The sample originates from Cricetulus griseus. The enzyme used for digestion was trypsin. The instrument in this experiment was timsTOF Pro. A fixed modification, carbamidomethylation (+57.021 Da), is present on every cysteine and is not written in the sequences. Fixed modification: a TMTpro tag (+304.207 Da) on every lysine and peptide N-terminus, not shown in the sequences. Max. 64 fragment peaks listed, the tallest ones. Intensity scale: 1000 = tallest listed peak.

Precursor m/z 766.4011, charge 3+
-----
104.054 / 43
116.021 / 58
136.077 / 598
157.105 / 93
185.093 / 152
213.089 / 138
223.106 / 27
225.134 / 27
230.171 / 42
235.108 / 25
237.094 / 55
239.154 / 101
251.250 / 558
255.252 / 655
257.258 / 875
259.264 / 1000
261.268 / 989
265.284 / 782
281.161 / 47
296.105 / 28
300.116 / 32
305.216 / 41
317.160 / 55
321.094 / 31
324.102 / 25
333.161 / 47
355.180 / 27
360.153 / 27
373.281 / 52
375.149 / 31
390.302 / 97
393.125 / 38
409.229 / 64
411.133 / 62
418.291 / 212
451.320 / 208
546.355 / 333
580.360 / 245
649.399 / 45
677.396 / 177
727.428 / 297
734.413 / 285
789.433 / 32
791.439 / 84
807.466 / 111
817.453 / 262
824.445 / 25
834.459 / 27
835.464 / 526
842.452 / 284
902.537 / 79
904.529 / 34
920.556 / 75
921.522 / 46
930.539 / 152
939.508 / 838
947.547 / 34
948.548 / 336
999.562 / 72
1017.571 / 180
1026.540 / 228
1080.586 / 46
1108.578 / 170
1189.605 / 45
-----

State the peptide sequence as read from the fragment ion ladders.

From precursor m/z 766.4011 and charge 3+, the neutral mass comes to 2296.181 Da.

Reading from the C-terminal end, the y series starts at water plus a proton (19.018):
y1 451.320: +432.302 = K(+304.21)
y2 580.360: +129.040 = E
y3 727.428: +147.068 = F
y4 842.452: +115.024 = D
y5 939.508: +97.056 = P
y6 1026.540: +87.032 = S
y7 1189.605: +163.065 = Y
From: last y ion; to: whole peptide (MH+); difference: 1107.58 = a gap that this step does not resolve

b ladder, starting at 1.007 for a proton, read from the N-terminus:
b2 546.355: +545.348 = possibly L/I + Q, after taking off the terminal +304.21
b3 677.396: +131.041 = M
b4 734.413: +57.017 = G
b5 835.464: +101.051 = T
b6 948.548: +113.084 = L/I
b7 1108.578: +160.030 = C(+57.02)

Partial sequence: [545.348]MGTLCYSPDFEK. Leu and Ile weigh the same, so both are written L.

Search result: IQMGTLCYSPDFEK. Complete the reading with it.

545.348 Da is [TMTpro]-IQ, whose residues add up to 545.350.
Peptide mass: 2296.173 Da (calculated).

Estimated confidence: near certain, 99%
Identified fragments:
* 451.320 = y1
* 580.360 = y2
* 727.428 = y3
* 842.452 = y4
* 939.508 = y5
* 1026.540 = y6
* 1189.605 = y7
* 546.355 = b2
* 677.396 = b3
* 734.413 = b4
* 835.464 = b5
* 948.548 = b6
* 1108.578 = b7
* 824.445 = y4-H2O
* 817.453 = b5-H2O
* 930.539 = b6-H2O
* 390.302 = a1
* 649.399 = a3
* 807.466 = a5
* 920.556 = a6
* 1080.586 = a7
* 185.093 = internal-SP
* 296.105 = internal-CY-CO
* 300.116 = internal-SPD
* 324.102 = internal-CY
* 360.153 = internal-PDF
* 411.133 = internal-CYS
* 104.054 = immonium M
* 136.077 = immonium Y
* 305.216 = intact tag